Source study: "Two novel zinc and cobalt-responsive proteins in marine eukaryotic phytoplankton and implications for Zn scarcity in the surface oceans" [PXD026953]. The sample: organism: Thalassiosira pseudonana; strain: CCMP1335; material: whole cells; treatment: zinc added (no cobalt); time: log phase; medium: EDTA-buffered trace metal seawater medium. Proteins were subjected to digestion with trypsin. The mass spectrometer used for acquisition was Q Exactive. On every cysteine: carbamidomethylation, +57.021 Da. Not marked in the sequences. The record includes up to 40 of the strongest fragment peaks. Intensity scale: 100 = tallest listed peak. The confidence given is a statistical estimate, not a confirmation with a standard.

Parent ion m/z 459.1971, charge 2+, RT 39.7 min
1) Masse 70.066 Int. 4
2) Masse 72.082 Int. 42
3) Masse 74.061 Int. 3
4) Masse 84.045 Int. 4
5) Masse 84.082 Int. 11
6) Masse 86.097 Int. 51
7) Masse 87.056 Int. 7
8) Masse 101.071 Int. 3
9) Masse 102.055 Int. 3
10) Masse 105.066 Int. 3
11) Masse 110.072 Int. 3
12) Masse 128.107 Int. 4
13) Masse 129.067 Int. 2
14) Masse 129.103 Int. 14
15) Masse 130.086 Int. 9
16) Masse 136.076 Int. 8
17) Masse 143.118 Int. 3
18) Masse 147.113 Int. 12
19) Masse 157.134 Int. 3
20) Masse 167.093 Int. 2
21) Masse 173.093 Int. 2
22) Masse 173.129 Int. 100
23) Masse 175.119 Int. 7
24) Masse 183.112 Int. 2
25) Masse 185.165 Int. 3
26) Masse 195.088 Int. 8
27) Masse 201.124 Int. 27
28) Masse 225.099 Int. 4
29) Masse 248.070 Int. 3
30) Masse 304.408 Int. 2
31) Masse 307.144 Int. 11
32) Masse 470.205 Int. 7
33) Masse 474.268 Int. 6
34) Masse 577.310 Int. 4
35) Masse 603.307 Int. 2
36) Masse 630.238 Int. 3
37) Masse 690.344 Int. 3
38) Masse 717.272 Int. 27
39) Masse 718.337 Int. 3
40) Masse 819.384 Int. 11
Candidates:
#1 SLSCYCK (confidence 0.99)
Modifications: only the fixed ones | Calculated monoisotopic mass: 916.3783 Da | Intensity explained: 67% | Bonds covered: 5 of 6 | From protein: PDZ domain-containing protein (THAPSDRAFT_21595, B8BWS4) | Measured neutral mass: 916.380 Da
Peak identities:
1) Masse 70.066 Int. 4 ?
2) Masse 72.082 Int. 42 ?
3) Masse 74.061 Int. 3 ?
4) Masse 84.045 Int. 4 ?
5) Masse 84.082 Int. 11 Imm-K-17
6) Masse 86.097 Int. 51 Imm-L/I
7) Masse 87.056 Int. 7 ?
8) Masse 101.071 Int. 3 ?
9) Masse 102.055 Int. 3 ?
10) Masse 105.066 Int. 3 ?
11) Masse 110.072 Int. 3 ?
12) Masse 128.107 Int. 4 ?
13) Masse 129.067 Int. 2 ?
14) Masse 129.103 Int. 14 y(1)-18
15) Masse 130.086 Int. 9 y(1)-17
16) Masse 136.076 Int. 8 Imm-Y
17) Masse 143.118 Int. 3 ?
18) Masse 147.113 Int. 12 y(1)
19) Masse 157.134 Int. 3 ?
20) Masse 167.093 Int. 2 ?
21) Masse 173.093 Int. 2 ?
22) Masse 173.129 Int. 100 a(2)
23) Masse 175.119 Int. 7 ?
24) Masse 183.112 Int. 2 b(2)-18
25) Masse 185.165 Int. 3 ?
26) Masse 195.088 Int. 8 ?
27) Masse 201.124 Int. 27 b(2)
28) Masse 225.099 Int. 4 ?
29) Masse 248.070 Int. 3 int(SC)
30) Masse 304.408 Int. 2 ?
31) Masse 307.144 Int. 11 y(2)
32) Masse 470.205 Int. 7 y(3)
33) Masse 474.268 Int. 6 ?
34) Masse 577.310 Int. 4 ?
35) Masse 603.307 Int. 2 ?
36) Masse 630.238 Int. 3 y(4)
37) Masse 690.344 Int. 3 ?
38) Masse 717.272 Int. 27 y(5)
39) Masse 718.337 Int. 3 ?
40) Masse 819.384 Int. 11 ?